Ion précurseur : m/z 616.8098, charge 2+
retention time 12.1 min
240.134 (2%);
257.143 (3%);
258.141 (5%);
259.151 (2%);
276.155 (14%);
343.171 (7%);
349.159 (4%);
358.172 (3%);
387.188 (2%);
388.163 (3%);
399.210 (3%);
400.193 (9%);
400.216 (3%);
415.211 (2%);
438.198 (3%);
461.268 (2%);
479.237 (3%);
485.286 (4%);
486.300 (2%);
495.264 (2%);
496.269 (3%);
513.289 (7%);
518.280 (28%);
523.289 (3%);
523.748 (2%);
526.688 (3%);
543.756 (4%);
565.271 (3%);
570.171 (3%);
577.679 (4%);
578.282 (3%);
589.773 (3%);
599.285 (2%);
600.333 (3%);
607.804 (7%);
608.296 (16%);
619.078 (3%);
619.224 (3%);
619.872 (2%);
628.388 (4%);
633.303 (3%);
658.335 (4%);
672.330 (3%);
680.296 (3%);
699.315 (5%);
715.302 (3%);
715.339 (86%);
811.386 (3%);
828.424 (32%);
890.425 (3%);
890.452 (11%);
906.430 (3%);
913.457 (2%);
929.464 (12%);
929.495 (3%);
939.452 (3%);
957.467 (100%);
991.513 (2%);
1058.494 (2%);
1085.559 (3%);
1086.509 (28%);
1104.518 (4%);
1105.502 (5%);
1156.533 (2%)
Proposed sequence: RAN(+0.98)GISDLEEK
Assignment confidence: 98%
Elemental formula: C50H85N15O21
Calculated mass: 1231.6044 Da
Bond coverage: 8 of 10
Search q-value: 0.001
From protein: Lysophospholipase (DAPK24_012490, A0AAV5R1Z9)
Residues: 51-61
Residues the ladder does not order: R1-N3
Fragment matches: 957.467 (b9), 715.339 (b7), 828.424 (b8), 518.280 (y4), 1086.509 (b10), 608.296 (precursor-NH3^2), 276.155 (y2), 929.464 (a9), 890.452 (y8), 400.193 (b4), 607.804 (precursor-H2O^2), 343.171 (b3), 258.141 (y2-H2O), 543.756 (b10^2), 479.237 (b9^2), 358.172 (b7^2), 257.143 (b5^2), 633.303 (y5), 939.452 (b9-H2O), 811.386 (b8-NH3), 387.188 (y3-H2O), 495.264 (b5-H2O), 1058.494 (y10-H2O)

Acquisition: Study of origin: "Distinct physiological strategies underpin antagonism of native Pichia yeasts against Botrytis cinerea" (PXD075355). Species listed for the study: Pichia kudriavzevii and Pichia kluyveri. Tryptic peptides (200 ng) separated on nanoElute C18 column with 20-min gradient; timsTOF Pro 2, DDA-PASEF, m/z 100–1700, label-free; identification with PEAKS. Sample details: material: cells from culture; treatment: mono-culture. Digested with trypsin. Acquired on timsTOF Pro.